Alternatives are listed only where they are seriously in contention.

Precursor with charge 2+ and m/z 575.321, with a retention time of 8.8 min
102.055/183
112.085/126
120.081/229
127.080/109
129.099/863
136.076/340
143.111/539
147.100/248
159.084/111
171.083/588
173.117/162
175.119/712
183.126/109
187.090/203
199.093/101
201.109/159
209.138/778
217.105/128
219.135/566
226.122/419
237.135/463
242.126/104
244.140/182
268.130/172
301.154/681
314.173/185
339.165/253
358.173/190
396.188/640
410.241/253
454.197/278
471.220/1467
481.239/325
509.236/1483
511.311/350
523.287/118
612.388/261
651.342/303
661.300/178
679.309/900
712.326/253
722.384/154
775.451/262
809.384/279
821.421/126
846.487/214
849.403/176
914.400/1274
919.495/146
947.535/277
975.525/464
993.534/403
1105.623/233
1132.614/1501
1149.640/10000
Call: RGTIALYAER [0.90]
Modified residues: none | Calculated monoisotopic mass: 1148.6302 Da | Cleavages seen: 7 of 9 | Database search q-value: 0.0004 | Neutral mass: 1148.627 Da | Residues whose order the peaks leave open: G2-I4
Fragment matches:
175.119  y1+
651.342  y5+
722.384  y6+
993.534  y9+
612.388  b6+
775.451  b7+
846.487  b8+
975.525  b9+
358.173  y3-NH3+
919.495  y8-NH3+
947.535  a9+
1149.640  precursor+
102.055  imm E
136.076  imm Y

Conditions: Protein cleavage by trypsin.